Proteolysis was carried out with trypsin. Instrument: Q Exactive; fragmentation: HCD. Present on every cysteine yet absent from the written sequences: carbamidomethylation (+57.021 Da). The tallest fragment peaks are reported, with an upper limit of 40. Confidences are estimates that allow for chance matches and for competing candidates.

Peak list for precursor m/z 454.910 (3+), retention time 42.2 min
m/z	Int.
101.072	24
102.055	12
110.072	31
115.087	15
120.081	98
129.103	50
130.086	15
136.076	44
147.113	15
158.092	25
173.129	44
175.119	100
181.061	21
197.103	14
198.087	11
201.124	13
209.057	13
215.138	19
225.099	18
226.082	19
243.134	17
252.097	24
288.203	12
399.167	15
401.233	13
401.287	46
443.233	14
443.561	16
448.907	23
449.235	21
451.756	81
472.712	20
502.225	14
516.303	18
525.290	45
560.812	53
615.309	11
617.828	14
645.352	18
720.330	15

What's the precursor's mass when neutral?
In daltons, 1361.708, from (m/z − 1.00728) × 3.

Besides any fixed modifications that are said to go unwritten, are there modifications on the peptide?
No modification to report.

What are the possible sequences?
{"QNAFTREDLLR": "near certain, 99%"}

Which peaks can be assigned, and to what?
175.119 is y1 | 288.203 is y2 | 401.287 is y3 | 645.352 is y5 | 401.233 is y6²⁺ | 451.756 is y7²⁺ | 525.290 is y8²⁺ | 560.812 is y9²⁺ | 617.828 is y10²⁺ | 158.092 is y1-NH3 | 225.099 is b2-H2O | 226.082 is b2-NH3 | 472.712 is b8-H2O²⁺ | 101.072 is a1 | 448.907 is p-H2O³⁺ | 449.235 is p-NH3³⁺ | 502.225 is TRED internal | 102.055 is imm(E) | 120.081 is imm(F)

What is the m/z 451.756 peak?
The ion y7²⁺ gives the peak at m/z 451.756; it corresponds to the last 7 residues (TREDLLR), charge 2+.

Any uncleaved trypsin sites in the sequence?
1 skipped, after R6.

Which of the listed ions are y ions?
y1, y2, y3, y5, y6, y7, y8, y9 and y10.